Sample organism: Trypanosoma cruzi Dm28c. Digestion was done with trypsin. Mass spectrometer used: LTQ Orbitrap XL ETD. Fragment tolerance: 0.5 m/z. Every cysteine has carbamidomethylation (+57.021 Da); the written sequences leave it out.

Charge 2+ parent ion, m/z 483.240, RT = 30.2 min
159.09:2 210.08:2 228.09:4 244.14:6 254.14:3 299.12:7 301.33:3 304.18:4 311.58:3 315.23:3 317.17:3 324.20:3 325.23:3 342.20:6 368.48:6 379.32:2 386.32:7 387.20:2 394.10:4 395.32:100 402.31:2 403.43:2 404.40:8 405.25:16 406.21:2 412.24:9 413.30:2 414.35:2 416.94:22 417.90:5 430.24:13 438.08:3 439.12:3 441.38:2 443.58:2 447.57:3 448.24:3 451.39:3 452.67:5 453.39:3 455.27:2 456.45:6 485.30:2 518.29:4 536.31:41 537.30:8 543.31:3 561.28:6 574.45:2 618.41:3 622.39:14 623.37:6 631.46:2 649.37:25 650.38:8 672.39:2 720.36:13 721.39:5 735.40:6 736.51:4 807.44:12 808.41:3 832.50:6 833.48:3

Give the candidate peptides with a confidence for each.
ASSALMTER
Posterior probability: 0.99
Competing matches: n/a

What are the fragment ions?
mz,ion
159.09,b2
228.09,b3-H2O
299.12,b4-H2O
304.18,y2
317.17,b4
395.32,y7-H2O^2+
402.31,a5
404.40,y7^2+
405.25,y3
406.21,y3 iso1
412.24,b5-H2O
413.30,b5-H2O iso1
430.24,b5
518.29,y4-H2O
536.31,y4
537.30,y4 iso1
543.31,b6-H2O
561.28,b6
649.37,y5
650.38,y5 iso1
720.36,y6
721.39,y6 iso1
807.44,y7
808.41,y7 iso1

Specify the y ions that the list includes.
y2, y3, y4, y5, y6 and y7.